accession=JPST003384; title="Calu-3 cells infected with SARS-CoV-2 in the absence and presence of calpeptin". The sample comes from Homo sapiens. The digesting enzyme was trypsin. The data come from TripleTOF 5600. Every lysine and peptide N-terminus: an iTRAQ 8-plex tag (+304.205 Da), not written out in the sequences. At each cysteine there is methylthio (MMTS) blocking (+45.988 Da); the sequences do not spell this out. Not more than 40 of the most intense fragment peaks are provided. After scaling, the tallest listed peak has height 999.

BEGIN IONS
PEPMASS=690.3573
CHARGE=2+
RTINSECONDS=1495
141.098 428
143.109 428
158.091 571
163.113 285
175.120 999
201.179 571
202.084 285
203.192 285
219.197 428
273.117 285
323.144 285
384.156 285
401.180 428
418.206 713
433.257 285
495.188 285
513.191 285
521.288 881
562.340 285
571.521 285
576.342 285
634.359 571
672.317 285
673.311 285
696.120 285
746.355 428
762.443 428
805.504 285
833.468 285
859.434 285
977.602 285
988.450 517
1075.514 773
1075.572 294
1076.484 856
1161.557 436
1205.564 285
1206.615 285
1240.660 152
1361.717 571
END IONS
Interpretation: SEIQAEQDR
Estimated probability: 0.99
Modified residues: only the fixed ones | Molecular formula: C49[13C]7H94N17[15N]O22 | Precursor mass error: +0.4 ppm | Cleavages seen: 6 of 8 | Organism: Homo sapiens | Order not shown by the fragments: S1-E2, Q7-D8
Peak labels:
158.09: y1-NH3
175.12: y1
273.12: y2-NH3
401.18: y3-NH3
418.21: y3
521.29: b2
746.36: y6
762.44: b4
833.47: b5
859.43: y7